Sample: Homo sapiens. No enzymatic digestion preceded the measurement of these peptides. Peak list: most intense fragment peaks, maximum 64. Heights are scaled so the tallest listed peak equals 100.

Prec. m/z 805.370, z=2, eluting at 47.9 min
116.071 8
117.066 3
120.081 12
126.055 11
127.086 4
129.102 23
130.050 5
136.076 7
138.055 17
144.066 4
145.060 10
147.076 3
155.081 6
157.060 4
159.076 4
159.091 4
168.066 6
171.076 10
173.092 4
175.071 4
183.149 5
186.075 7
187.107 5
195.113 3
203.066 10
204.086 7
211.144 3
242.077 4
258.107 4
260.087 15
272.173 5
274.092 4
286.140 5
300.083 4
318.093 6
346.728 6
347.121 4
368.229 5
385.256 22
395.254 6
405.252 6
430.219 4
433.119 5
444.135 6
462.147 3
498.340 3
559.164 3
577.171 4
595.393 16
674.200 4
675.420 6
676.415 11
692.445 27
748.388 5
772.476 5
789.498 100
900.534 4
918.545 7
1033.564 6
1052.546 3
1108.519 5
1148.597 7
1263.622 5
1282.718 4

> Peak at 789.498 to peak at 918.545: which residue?
For a gap of 129.047, the match is glutamate (E), with residue mass 129.043.

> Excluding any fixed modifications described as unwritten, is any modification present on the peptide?
No, nothing to report.

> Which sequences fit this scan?
1) SGDSDDDEPPPLPRL (prob. 99%)

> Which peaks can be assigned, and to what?
a2 = 117.066 | b2 = 145.060 | int DS-CO = 175.071 | int PL-CO = 183.149 | int PP = 195.113 | int DS = 203.066 | int PL = 211.144 | b3-H2O = 242.077 | b3 = 260.087 | int DSD-H2O = 300.083 | int DSD = 318.093 | b4 = 347.121 | y3-NH3 = 368.229 | y3 = 385.256 | y7++ = 395.254 | int PPPL = 405.252 | int DSDD = 433.119 | b5-H2O = 444.135 | b5 = 462.147 | y4 = 498.340 | b6-H2O = 559.164 | b6 = 577.171 | y5 = 595.393 | y6-NH3 = 675.420 | y6 = 692.445 | y7-NH3 = 772.476 | y7 = 789.498 | y8-H2O = 900.534 | y8 = 918.545 | y9 = 1033.564 | y10 = 1148.597 | y11 = 1263.622

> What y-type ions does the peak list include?
y3, y4, y5, y6, y7, y8, y9, y10 and y11.

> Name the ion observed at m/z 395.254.
The identity of the m/z 395.254 peak is y7++: the last 7 residues (PPPLPRL), charge 2+.

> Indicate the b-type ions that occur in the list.
b2, b3, b4, b5 and b6.

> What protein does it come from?
Membrane-associated progesterone receptor component 1 (PGRMC1, O00264), residues 54 to 68.